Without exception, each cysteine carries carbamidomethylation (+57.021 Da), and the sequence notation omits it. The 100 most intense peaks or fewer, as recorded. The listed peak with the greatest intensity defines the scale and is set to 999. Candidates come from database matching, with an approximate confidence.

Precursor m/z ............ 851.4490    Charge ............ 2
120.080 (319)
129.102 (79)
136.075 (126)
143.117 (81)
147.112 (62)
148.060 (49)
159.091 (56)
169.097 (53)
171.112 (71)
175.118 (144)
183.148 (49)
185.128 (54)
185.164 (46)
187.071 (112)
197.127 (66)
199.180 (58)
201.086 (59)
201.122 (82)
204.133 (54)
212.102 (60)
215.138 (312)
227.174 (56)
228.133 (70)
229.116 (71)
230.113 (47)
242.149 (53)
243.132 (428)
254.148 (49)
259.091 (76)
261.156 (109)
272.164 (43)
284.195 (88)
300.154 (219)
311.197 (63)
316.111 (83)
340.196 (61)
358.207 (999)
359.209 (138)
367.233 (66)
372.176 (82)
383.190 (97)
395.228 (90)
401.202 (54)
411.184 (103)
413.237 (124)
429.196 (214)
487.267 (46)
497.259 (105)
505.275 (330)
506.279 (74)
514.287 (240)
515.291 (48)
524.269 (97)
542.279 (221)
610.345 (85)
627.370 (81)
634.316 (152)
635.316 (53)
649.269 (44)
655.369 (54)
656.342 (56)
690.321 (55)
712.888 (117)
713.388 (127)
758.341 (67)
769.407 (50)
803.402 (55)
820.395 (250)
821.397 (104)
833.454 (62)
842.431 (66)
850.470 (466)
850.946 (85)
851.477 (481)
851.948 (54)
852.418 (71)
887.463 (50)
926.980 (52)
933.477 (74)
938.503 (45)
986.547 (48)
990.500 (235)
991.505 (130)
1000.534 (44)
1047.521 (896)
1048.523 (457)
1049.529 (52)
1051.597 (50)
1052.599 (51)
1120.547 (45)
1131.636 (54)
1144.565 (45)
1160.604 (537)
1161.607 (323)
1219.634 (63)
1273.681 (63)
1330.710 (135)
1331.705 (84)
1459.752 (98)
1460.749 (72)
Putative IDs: unassigned

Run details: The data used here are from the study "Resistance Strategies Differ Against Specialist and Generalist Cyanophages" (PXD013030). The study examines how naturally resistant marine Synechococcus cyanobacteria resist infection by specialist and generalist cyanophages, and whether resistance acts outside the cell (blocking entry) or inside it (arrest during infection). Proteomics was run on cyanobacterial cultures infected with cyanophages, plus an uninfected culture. The sample: organism: Synechococcus; treatment: cyanophage infection. The digesting enzyme was trypsin. MS/MS on Q Exactive, fragmentation by HCD.